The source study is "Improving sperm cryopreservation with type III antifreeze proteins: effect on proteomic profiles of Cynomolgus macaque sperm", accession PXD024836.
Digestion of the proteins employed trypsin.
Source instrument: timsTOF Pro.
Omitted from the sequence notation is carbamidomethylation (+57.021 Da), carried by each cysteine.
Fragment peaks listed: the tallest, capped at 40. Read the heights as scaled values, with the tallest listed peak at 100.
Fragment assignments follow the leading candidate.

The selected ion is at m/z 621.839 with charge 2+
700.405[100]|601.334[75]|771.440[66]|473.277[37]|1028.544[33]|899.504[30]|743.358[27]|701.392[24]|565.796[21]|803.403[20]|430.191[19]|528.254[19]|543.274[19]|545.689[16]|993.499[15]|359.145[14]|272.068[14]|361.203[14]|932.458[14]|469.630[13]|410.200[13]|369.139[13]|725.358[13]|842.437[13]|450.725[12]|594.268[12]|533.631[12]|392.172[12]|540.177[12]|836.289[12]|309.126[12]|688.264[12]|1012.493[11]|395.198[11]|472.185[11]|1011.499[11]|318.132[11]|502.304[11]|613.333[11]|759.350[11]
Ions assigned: 473.277 y4 | 601.334 y5 | 700.405 y6 | 771.440 y7 | 899.504 y8 | 1028.544 y9 | 543.274 b5 | 613.333 prec-NH3(2+) | 430.191 TEQA internal
Candidates, best first:
* LTEQAVQAINR, 99%
Chemical formula: C52H91N17O18
Calculated mass: 1241.6728 Da
Intensity explained: 47%
Precursor neutral mass: 1241.663 Da